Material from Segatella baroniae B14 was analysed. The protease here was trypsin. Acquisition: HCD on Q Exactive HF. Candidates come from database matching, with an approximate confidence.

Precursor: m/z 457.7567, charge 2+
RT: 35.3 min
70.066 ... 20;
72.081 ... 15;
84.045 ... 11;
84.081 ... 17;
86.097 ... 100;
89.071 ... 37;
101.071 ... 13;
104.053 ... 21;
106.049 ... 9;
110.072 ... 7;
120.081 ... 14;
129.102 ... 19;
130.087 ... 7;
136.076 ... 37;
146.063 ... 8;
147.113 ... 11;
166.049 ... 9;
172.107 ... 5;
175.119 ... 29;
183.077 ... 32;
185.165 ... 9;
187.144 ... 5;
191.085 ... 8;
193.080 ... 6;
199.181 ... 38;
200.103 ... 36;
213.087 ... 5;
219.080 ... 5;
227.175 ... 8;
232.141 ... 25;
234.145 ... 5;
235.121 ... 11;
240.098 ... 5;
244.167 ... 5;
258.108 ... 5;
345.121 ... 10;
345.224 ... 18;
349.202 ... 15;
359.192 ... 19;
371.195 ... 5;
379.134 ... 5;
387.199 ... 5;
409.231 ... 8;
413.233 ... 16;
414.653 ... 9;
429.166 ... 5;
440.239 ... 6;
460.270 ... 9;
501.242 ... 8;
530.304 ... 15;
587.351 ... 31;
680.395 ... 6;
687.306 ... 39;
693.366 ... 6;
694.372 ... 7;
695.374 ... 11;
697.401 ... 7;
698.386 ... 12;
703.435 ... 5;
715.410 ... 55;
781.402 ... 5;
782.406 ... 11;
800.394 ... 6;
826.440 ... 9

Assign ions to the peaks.
| m/z | ion |
|---|---|
| 175.119 | y1 |
| 232.141 | y2 |
| 345.224 | y3 |
| 587.351 | y5 |
| 715.410 | y6 |
| 200.103 | b2 |
| 697.401 | y6-H2O |
| 698.386 | y6-NH3 |
| 349.202 | y6-H2O 2+ |
| 826.440 | y7-NH3 |
| 413.233 | y7-H2O 2+ |
| 183.077 | b2-NH3 |
| 172.107 | a2 |
| 240.098 | internal-QE-H2O |
| 258.108 | internal-QE |
| 371.195 | internal-QEL |
| 84.045 | Imm-E-H2O |
| 86.097 | Imm-L/I |
| 101.071 | Imm-Q |

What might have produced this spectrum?
AQQELIGR
How sure: very strong
Probably mixed in: LLGENPDR, 2+, precursor 457.24. Ions: b2 227.175, y3 387.199, y4 501.242, y6 687.306, y7 800.394